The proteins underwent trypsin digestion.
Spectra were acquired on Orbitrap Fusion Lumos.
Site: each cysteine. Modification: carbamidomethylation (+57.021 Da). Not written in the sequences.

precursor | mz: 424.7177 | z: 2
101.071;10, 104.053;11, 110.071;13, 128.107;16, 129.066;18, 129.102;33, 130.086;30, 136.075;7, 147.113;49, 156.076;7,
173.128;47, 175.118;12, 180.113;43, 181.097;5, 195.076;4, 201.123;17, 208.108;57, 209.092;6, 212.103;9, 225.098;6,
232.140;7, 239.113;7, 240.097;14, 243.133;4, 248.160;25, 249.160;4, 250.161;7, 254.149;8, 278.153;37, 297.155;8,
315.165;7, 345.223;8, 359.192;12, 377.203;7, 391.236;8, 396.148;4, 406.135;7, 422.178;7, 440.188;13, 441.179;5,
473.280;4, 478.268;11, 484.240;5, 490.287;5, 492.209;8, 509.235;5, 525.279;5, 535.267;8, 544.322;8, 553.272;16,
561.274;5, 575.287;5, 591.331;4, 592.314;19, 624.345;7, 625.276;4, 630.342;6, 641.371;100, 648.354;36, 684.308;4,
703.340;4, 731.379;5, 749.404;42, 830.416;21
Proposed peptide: QQNSLMK
Confidence in the match: 0.60
Also possible: QQNSIMK, 0.35
The sequence fits with Ile and with Leu.
Precursor neutral mass: 847.421 Da
Labelled peaks (top candidate):
147.113: y1
278.153: y2
129.102: y1-H2O
130.086: y1-NH3
592.314: y5
553.272: b5-H2O
240.097: b2-NH3
440.188: b4-H2O
104.053: imm(M)
478.268: y4
101.071: a1
297.155: int. NSL-H2O
391.236: y3
315.165: int. NSL
239.113: b2-H2O
575.287: y5-NH3
684.308: b6-H2O
703.340: y6-NH3